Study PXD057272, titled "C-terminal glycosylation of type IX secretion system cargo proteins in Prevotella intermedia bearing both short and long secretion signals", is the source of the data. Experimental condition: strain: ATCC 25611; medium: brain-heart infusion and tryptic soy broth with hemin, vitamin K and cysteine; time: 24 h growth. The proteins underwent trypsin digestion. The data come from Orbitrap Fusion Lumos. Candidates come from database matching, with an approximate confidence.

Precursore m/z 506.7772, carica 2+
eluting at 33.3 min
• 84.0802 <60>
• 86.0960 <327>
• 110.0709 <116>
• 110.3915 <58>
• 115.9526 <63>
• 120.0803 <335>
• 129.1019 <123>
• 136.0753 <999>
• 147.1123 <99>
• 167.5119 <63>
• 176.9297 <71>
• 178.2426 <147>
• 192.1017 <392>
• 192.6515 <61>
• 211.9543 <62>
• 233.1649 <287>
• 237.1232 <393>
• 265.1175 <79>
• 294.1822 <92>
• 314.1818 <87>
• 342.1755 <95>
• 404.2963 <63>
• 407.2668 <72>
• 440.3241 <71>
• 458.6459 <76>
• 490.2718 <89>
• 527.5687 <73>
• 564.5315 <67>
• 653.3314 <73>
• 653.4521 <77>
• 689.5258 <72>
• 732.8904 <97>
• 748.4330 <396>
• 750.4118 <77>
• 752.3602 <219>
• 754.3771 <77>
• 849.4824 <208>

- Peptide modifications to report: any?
  The answer is no.

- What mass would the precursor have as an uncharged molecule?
  1011.540 Da, which is the difference m/z − 1.00728 multiplied by 2.

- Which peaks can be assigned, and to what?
  imm. Y = 136.08; y7 = 748.43; a2 = 237.12; imm. F = 120.08; imm. L/I = 86.10; y8 = 849.48; y1-H2O = 129.10; y1 = 147.11; GGNI internal = 342.18; y2 = 294.18; b2 = 265.12; y3 = 407.27; imm. K-NH3 = 84.08

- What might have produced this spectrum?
  YTGGNIIFK, probability 0.99

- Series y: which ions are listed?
  y1, y2, y3, y7 and y8.

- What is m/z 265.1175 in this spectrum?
  The peak at m/z 265.1175 is the ion b2, which here means the first 2 residues (YT), charge 1+.

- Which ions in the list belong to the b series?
  b2.

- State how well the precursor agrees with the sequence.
  The theoretical m/z is 506.7767, which gives an error of +0.9 ppm.